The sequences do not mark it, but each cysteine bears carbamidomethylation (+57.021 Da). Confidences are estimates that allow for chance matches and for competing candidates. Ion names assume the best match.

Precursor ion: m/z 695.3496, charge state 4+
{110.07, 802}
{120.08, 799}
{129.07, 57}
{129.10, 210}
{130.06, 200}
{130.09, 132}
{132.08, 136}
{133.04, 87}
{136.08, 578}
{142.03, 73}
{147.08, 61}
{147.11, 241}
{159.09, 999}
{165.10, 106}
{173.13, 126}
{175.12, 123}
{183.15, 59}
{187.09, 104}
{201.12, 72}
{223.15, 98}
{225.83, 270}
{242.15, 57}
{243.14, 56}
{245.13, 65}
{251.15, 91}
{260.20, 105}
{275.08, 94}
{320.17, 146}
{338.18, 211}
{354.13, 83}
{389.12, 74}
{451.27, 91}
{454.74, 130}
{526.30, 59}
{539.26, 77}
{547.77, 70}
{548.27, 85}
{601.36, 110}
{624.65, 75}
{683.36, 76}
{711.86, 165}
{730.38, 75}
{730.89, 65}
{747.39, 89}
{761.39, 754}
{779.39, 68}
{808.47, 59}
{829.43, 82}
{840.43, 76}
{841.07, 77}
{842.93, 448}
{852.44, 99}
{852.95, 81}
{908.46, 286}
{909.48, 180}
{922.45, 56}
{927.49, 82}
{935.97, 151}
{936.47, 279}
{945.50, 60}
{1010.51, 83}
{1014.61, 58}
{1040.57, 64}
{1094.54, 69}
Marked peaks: 110.07 -> Imm-H, 120.08 -> Imm-F, 129.10 -> y1-H2O+, 130.09 -> y1-NH3+, 133.04 -> Imm-C(cam), 136.08 -> Imm-Y, 147.11 -> y1+, 159.09 -> Imm-W, 173.13 -> a2+, 201.12 -> b2+, 223.15 -> internal IH-CO, 251.15 -> internal IH, 260.20 -> y2+, 275.08 -> internal CN, 320.17 -> b3-H2O+, 338.18 -> b3+, 389.12 -> internal CNN, 451.27 -> b4+, 454.74 -> y7++, 539.26 -> y8-NH3++, 547.77 -> y8++, 548.27 -> y8++ iso1, 601.36 -> y5+, 711.86 -> b13++, 761.39 -> y6+, 842.93 -> b15++, 908.46 -> y7+, 909.48 -> b8-H2O+, 927.49 -> b8+, 935.97 -> b16++, 936.47 -> b16++ iso1, 1040.57 -> b9+, 1094.54 -> y8+
Shortlist: {"SIHIFDTLLHMGGVYWFCNNLIK": "99%"}
Mods: only the fixed ones
Monoisotopic mass: 2777.3822 Da
Precursor mass error: -4.6 ppm
Share of listed intensity explained: 75%
Cleavages seen: 12 of 22
Source protein: Mediator of RNA polymerase II transcription subunit 24 (MED24, O75448)
Location: 728-750
Taxon: Homo sapiens
Measured neutral mass: 2777.369 Da

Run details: Species: Homo sapiens. Structural study of the recombinant 13-subunit human PBAF chromatin remodeling complex bound to an in vitro acetylated nucleosome in the ADP-BeF3 state. Cross-linking mass spectrometry of the PBAF-nucleosome complex supported cryo-EM model building; the three runs are repeat injections of one cross-linked sample. Conditions of this sample: strain: Expi293F; material: purified recombinant PBAF complex bound to acetylated nucleosome; treatment: DSS cross-linking with ADP-BeF3. The proteins underwent trypsin digestion. MS instrument: Q Exactive | fragmentation: HCD.